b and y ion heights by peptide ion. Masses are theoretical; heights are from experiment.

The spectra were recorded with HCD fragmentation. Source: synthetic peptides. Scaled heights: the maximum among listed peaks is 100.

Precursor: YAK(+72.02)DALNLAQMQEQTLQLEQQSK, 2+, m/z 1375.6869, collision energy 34
mz:147.113 ab:17 y1
mz:234.145 ab:21 y2
mz:362.203 ab:34 y3
mz:435.224 ab:65 b3
mz:490.262 ab:46 y4
mz:550.251 ab:54 b4
mz:619.305 ab:92 y5
mz:621.288 ab:42 b5
mz:732.389 ab:100 y6
mz:734.372 ab:35 b6
mz:860.447 ab:66 y7
mz:973.531 ab:39 y8
mz:1032.536 ab:21 b9
mz:1074.579 ab:40 y9
mz:1202.638 ab:26 y10
mz:1331.680 ab:39 y11
mz:1590.779 ab:38 y13
mz:1902.959 ab:23 y16

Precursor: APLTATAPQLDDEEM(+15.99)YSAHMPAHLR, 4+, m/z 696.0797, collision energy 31
mz:169.097 ab:23 b2
mz:175.119 ab:94 y1
mz:282.181 ab:2 b3
mz:288.203 ab:25 y2
mz:297.180 ab:8 y5++
mz:362.700 ab:1 y6++
mz:383.229 ab:18 b4
mz:454.266 ab:17 b5
mz:466.748 ab:4 y8++
mz:486.892 ab:3 y12+++
mz:496.299 ab:6 y4
mz:510.264 ab:10 y9++
mz:555.314 ab:52 b6
mz:568.249 ab:25 y14+++
mz:591.795 ab:11 y10++
mz:593.352 ab:100 y5
mz:626.351 ab:96 b7
mz:665.313 ab:47 y11++
mz:686.972 ab:4 y17+++
mz:719.323 ab:11 y18+++
mz:723.404 ab:14 b8
mz:724.392 ab:23 y6
mz:729.834 ab:36 y12++
mz:794.356 ab:13 y13++
mz:800.363 ab:9 y21+++
mz:851.462 ab:61 b9
mz:851.869 ab:53 y14++
mz:861.451 ab:23 y7
mz:909.383 ab:54 y15++
mz:932.488 ab:22 y8
mz:964.546 ab:11 b10
mz:965.925 ab:6 y16++
mz:1019.520 ab:25 y9
mz:1078.480 ab:6 y18++
mz:1182.584 ab:14 y10
mz:1323.643 ab:2 b13
mz:1329.619 ab:1 y11

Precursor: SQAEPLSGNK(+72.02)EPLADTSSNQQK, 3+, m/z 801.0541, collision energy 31
mz:147.113 ab:21 y1
mz:216.098 ab:100 b2
mz:275.171 ab:10 y2
mz:287.135 ab:60 b3
mz:396.696 ab:1 y7++
mz:403.230 ab:6 y3
mz:416.178 ab:56 b4
mz:513.230 ab:3 b5
mz:517.273 ab:13 y4
mz:542.767 ab:1 b10++
mz:546.270 ab:7 y10++
mz:594.796 ab:52 y11++
mz:604.305 ab:20 y5
mz:607.288 ab:4 b11++
mz:626.314 ab:14 b6
mz:655.815 ab:1 b12++
mz:659.318 ab:3 y12++
mz:691.337 ab:29 y6
mz:713.346 ab:8 b7
mz:759.376 ab:2 y13++
mz:770.368 ab:12 b8
mz:792.385 ab:36 y7
mz:805.389 ab:3 b15++
mz:884.411 ab:6 b9
mz:899.429 ab:1 b17++
mz:907.412 ab:41 y8
mz:978.449 ab:56 y9
mz:993.492 ab:6 y18++
mz:1084.527 ab:10 b10
mz:1091.533 ab:11 y10
mz:1093.532 ab:2 y20++
mz:1188.585 ab:88 y11
mz:1213.570 ab:21 b11
mz:1317.628 ab:5 y12
mz:1775.841 ab:1 y16

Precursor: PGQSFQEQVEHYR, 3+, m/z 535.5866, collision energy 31
mz:155.081 ab:73 b2
mz:175.119 ab:96 y1
mz:238.124 ab:18 y3++
mz:283.140 ab:49 b3
mz:302.646 ab:9 y4++
mz:338.182 ab:59 y2
mz:370.172 ab:58 b4
mz:416.209 ab:11 y6++
mz:475.241 ab:70 y3
mz:480.730 ab:9 y7++
mz:517.241 ab:53 b5
mz:544.760 ab:7 y8++
mz:604.284 ab:100 y4
mz:618.294 ab:16 y9++
mz:634.289 ab:2 b11++
mz:645.299 ab:25 b6
mz:661.810 ab:19 y10++
mz:703.352 ab:97 y5
mz:725.839 ab:20 y11++
mz:754.350 ab:31 y12++
mz:774.342 ab:21 b7
mz:831.411 ab:20 y6
mz:902.400 ab:4 b8
mz:960.453 ab:63 y7
mz:1001.469 ab:5 b9
mz:1088.512 ab:15 y8
mz:1130.511 ab:2 b10
mz:1235.580 ab:5 y9
mz:1322.612 ab:2 y10

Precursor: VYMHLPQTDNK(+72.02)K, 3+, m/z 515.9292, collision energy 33
mz:147.113 ab:26 y1
mz:263.139 ab:12 b2
mz:322.665 ab:4 b5++
mz:347.229 ab:20 y2
mz:451.733 ab:9 y7++
mz:461.272 ab:23 y3
mz:531.238 ab:17 b4
mz:576.299 ab:12 y4
mz:642.324 ab:7 y10++
mz:644.323 ab:21 b5
mz:677.346 ab:36 y5
mz:723.856 ab:7 y11++
mz:869.434 ab:7 b7
mz:902.458 ab:100 y7
mz:1015.542 ab:19 y8
mz:1152.601 ab:5 y9

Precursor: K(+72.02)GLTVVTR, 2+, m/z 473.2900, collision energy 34
mz:175.119 ab:25 y1
mz:258.145 ab:4 b2
mz:371.229 ab:4 b3
mz:474.303 ab:100 y4

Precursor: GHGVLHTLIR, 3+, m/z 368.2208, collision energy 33
mz:175.119 ab:77 y1
mz:195.088 ab:67 b2
mz:252.109 ab:31 b3
mz:288.203 ab:27 y2
mz:301.164 ab:4 b6++
mz:320.200 ab:16 y5++
mz:351.178 ab:24 b4
mz:401.287 ab:36 y3
mz:464.262 ab:17 b5
mz:502.335 ab:100 y4
mz:639.394 ab:28 y5
mz:752.478 ab:14 y6

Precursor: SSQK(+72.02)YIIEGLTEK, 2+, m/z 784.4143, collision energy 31
mz:147.113 ab:32 y1
mz:175.071 ab:12 b2
mz:276.155 ab:16 y2
mz:303.130 ab:9 b3
mz:377.203 ab:30 y3
mz:390.200 ab:1 b6++
mz:490.287 ab:5 y4
mz:503.246 ab:66 b4
mz:511.264 ab:2 b8++
mz:539.774 ab:3 b9++
mz:547.309 ab:39 y5
mz:633.353 ab:4 y10++
mz:666.309 ab:12 b5
mz:676.351 ab:43 y6
mz:779.393 ab:7 b6
mz:789.435 ab:66 y7
mz:892.477 ab:1 b7
mz:902.519 ab:60 y8
mz:1065.583 ab:100 y9
mz:1265.699 ab:15 y10
mz:1393.757 ab:3 y11